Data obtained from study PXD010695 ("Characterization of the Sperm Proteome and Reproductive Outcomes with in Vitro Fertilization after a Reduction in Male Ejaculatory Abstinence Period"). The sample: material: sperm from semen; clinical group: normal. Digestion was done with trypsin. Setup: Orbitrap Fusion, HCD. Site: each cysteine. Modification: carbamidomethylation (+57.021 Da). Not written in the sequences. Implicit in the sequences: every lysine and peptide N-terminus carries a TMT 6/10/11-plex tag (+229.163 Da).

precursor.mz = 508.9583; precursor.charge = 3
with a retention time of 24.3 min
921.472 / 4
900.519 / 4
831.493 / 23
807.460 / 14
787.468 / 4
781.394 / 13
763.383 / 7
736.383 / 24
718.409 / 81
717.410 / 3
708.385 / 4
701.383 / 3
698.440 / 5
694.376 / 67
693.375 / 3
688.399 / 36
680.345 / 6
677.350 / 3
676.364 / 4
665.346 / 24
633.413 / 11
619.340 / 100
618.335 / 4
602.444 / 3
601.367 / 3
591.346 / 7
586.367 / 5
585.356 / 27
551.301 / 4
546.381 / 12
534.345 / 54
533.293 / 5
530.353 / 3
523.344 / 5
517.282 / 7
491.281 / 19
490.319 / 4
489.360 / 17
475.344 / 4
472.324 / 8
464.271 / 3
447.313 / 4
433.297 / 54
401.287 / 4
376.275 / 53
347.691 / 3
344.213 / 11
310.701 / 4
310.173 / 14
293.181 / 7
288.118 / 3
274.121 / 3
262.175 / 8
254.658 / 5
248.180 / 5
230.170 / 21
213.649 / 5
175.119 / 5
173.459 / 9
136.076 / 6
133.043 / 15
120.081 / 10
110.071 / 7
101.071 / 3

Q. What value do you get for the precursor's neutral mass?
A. Neutral mass: 1523.853 Da; formula: (m/z − 1.00728) × 3.

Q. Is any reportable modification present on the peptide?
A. No, nothing to report.

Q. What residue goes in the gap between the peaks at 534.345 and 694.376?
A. The observed gap, 160.031, agrees with the residue mass of cysteine (C) with carbamidomethylation, 160.031.

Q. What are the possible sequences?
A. NFQVLCTGK
Posterior probability: 99%

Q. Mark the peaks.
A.
mz,ion
619.340,b3
718.409,b4
694.376,y4
534.345,y3
433.297,y2
376.275,y1
831.493,b5
230.170,cleaved tag
491.281,b2
133.043,Imm-C(cam)
807.460,y5
344.213,b1
120.081,Imm-F
591.346,a3
676.364,y4-H2O
701.383,b4-NH3
677.350,y4-NH3
101.071,Imm-Q
274.121,int(LC)
347.691,y4^2